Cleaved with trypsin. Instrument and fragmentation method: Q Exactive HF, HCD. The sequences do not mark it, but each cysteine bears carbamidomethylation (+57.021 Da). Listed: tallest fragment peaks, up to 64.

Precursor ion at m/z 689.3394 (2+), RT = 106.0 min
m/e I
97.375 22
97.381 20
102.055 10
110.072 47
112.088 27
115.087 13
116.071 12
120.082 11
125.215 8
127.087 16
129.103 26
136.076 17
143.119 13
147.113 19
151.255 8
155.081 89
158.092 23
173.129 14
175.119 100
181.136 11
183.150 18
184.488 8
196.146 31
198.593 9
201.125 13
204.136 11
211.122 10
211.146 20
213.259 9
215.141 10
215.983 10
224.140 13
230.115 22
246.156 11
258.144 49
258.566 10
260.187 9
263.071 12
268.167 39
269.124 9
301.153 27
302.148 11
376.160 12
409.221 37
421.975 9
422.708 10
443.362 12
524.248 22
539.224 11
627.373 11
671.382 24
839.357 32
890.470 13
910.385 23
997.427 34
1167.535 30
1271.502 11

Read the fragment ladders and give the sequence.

Precursor record: m/z 689.3394 | charge 2+ | neutral mass 1376.664 Da.

Reading from the C-terminal end, the y series starts at water plus a proton (19.018):
y1 175.119: +156.101 = R
y2 246.156: +71.037 = A
y3 409.221: +163.065 = Y
y4 524.248: +115.027 = D
y? 839.357: +315.109 = a gap (could be E + W, in either order)
y? 910.385: +71.028 = A
y? 997.427: +87.042 = S
y? 1167.535: +170.108 = a gap (could be A + V, or G + L/I, in either order)
From: last y ion; to: whole peptide (MH+); difference: 210.14 = a gap (could be L/I + P, in either order)

b ladder from the N-terminus, baseline proton = 1.007:
b2 211.146: +210.139 = a gap (could be L/I + P, in either order)
b3 268.167: +57.021 = G

The complement of y 997.427 lies 113.08 from b 268.167: L/I

These steps get as far as [210.139]GLSA[315.109]DYAR, leaving the gaps open. L is written for L/I.

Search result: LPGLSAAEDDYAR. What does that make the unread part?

210.139: LP, 210.137 by calculation
315.109: AED, 315.107 by calculation
The peptide's calculated mass is 1376.657 Da.

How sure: secure
Peak labels:
175.119,y1
246.156,y2
409.221,y3
524.248,y4
839.357,y7
910.385,y8
997.427,y9
1167.535,y11
211.146,b2
268.167,b3
158.092,y1-NH3
183.150,a2
230.115,internal-SAA
258.144,internal-GLS
102.055,Imm-E
112.088,Imm-R-NH3
136.076,Imm-Y